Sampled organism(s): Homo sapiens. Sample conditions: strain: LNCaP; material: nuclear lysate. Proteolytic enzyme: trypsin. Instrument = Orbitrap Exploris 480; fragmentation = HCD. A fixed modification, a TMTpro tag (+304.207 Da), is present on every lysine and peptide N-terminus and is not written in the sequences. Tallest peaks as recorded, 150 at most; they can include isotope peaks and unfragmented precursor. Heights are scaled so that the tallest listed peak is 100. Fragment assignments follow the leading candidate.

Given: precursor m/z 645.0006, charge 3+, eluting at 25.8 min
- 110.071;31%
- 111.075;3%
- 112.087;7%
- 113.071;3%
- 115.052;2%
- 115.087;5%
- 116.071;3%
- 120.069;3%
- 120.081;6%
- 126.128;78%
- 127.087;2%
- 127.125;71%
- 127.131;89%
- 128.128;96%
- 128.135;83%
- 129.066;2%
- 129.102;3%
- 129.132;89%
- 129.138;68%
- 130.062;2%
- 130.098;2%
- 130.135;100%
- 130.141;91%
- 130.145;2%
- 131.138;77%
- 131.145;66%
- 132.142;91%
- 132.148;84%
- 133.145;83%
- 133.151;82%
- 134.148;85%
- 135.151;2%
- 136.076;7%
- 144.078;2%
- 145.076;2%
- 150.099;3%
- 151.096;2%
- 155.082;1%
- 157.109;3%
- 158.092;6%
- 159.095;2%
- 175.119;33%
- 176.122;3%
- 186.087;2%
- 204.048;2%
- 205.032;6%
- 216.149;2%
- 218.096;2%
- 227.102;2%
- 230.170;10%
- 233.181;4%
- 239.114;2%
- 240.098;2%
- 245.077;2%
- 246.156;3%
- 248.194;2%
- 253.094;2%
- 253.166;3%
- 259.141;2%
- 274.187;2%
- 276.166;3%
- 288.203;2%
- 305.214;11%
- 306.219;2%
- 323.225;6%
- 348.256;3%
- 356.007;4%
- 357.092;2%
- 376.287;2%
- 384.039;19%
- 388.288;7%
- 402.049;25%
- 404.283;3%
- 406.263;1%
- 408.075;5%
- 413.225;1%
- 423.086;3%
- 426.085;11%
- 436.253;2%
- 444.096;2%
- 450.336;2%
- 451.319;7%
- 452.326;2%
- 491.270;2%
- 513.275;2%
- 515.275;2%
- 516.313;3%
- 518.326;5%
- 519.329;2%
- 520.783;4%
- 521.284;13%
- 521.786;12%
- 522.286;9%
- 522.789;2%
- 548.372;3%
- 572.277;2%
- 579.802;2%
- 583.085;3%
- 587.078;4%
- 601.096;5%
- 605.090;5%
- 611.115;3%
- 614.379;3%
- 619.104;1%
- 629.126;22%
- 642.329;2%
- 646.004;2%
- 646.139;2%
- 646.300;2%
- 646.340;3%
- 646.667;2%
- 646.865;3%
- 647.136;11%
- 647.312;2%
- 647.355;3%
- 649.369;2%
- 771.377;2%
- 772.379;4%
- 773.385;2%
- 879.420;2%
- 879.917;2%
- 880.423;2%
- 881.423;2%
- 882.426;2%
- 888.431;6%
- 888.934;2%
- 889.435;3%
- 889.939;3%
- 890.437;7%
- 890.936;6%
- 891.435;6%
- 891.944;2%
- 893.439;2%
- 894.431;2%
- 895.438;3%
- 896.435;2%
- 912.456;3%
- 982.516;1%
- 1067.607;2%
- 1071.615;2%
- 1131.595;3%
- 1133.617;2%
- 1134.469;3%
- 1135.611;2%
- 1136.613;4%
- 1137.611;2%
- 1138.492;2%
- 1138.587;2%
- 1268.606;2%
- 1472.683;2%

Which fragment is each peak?
130.14 reporter, 128.13 reporter, 130.14 reporter, 132.14 reporter, 127.13 reporter, 129.13 reporter, 134.15 reporter, 132.15 reporter, 133.15 reporter, 128.14 reporter, 133.15 reporter, 126.13 reporter, 131.14 reporter, 127.13 reporter, 129.14 reporter, 131.15 reporter, 175.12 y1, 110.07 Imm-H, 305.21 whole tag, 112.09 Imm-R-NH3, 158.09 y1-NH3, 518.33 b2, 520.78 y8++, 111.08 Imm-H M+1, 157.11 y1-H2O, 176.12 y1 M+1, 404.28 b1, 276.17 y2, 642.33 y5, 130.15 reporter, 771.38 y6, 519.33 b2 M+1, 893.44 b5, 259.14 y2-NH3, 306.22 whole tag M+1, 135.15 reporter, 159.10 y1-NH3 M+1, 649.37 b3, 376.29 a1, 413.23 y3

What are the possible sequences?
VNMEDLREQTHTR
Assignment confidence: firm, 99%
Other contenders: none found

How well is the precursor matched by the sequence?
Since the calculated m/z is 645.0009, the error works out to -0.4 ppm.